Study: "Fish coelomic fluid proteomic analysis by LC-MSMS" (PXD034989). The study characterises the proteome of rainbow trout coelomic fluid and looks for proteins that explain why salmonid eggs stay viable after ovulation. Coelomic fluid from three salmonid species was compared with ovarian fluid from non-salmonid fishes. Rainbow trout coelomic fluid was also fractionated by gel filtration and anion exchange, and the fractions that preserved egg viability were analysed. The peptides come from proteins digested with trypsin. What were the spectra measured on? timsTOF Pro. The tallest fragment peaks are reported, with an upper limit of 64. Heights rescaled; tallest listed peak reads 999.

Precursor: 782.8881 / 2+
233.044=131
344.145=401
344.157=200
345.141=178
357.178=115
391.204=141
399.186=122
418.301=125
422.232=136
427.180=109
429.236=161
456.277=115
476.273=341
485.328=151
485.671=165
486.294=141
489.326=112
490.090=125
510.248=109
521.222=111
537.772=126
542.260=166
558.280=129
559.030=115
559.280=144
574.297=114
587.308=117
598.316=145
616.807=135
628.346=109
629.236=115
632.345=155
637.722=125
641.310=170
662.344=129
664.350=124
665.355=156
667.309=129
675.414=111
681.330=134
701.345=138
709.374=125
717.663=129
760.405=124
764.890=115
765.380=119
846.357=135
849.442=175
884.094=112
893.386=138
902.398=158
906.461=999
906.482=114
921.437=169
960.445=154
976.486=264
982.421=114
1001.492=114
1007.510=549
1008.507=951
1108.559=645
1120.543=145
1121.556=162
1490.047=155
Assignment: IDDLTTGLMELSEK
Certainty: 90%
Backbone bonds with an ion: 6 of 13; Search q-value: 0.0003; Precursor neutral mass: 1563.762 Da; Residues whose order the peaks leave open: I1-D3, L8-E10, L11-K14
Labelled peaks: b3+ 344.145; y4+ 476.273; b5+ 558.280; y5-H2O+ 587.308; b6-H2O+ 641.310; y7+ 849.442; y8+ 906.461; y9+ 1007.510; y10+ 1108.559